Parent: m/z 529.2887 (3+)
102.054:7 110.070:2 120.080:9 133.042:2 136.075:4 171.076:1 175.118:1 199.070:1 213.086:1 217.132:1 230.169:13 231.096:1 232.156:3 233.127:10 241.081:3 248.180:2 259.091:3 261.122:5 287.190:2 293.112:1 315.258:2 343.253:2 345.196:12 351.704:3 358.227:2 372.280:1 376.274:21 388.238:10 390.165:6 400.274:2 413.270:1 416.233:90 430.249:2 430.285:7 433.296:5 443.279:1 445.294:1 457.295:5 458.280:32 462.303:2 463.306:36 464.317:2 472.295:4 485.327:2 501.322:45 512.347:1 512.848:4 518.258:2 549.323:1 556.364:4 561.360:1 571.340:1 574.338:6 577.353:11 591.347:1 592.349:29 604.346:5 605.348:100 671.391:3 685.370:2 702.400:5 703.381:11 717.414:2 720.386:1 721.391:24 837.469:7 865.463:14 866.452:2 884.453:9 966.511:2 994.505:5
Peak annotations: [(102.054, "imm. E"), (120.080, "imm. F"), (136.075, "imm. Y"), (230.169, "tag ion"), (231.096, "internal EE-CO"), (232.156, "y2(2+)"), (233.127, "internal PY-CO"), (241.081, "internal EE-H2O"), (259.091, "internal EE"), (261.122, "internal PY"), (293.112, "internal YE"), (345.196, "b1"), (376.274, "y1"), (390.165, "internal PYE"), (430.285, "a2"), (445.294, "y2-H2O"), (458.280, "b2"), (463.306, "y2"), (574.338, "y3-H2O"), (577.353, "a3"), (592.349, "y3"), (605.348, "b3"), (702.400, "b4"), (703.381, "y4-H2O"), (721.391, "y4"), (837.469, "a5"), (865.463, "b5"), (884.453, "y5"), (966.511, "a6"), (994.505, "b6")]
Interpretation: [+229.1629]-DLFPYEESK[+229.1629] (99%)
PTMs: a TMT 6/10/11-plex tag on the N-terminus and a TMT 6/10/11-plex tag on K9; Elemental formula: C68[13C]8H114N12[15N]2O22; Error: +0.1 ppm; Explained intensity: 64%; Cleavages seen: 8 of 8; Source protein: PWWP domain-containing protein (HDGF, A0ABI7X5Q9); Position in protein: 105-113; Taxon: Felis catus; Precursor neutral mass: 1584.844 Da; Order taken from the database: none

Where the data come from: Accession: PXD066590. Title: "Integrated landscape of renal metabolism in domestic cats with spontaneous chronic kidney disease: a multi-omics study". The origin of the sample is Felis catus. The sample: material: kidney cortex. Cleaved with trypsin. Note that the instrument was Orbitrap Fusion Lumos.